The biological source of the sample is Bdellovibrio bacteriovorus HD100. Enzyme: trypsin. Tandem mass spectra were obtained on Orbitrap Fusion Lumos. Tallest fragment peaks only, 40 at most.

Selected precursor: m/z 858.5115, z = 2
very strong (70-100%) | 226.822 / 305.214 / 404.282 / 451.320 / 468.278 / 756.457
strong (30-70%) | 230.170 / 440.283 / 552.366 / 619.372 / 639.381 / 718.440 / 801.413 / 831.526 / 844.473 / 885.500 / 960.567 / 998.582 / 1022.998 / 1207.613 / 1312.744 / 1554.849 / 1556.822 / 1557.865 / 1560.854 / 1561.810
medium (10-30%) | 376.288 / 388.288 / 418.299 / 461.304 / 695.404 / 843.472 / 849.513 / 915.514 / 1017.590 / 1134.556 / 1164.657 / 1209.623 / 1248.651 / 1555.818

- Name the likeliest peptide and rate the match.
  [TMTpro]-VGGTVLEGFTK[TMTpro] [confident]

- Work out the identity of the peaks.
  y1 451.320, y4 756.457, b1 404.282, intact tag 305.214, b5 718.440, b7 960.567, y10 1312.744, b6 831.526, b4 619.372, y2 552.366, y6 998.582, y5 885.500, parent-H2O²⁺ 849.513, a1 376.288, b8 1017.590, b2 461.304, b9 1164.657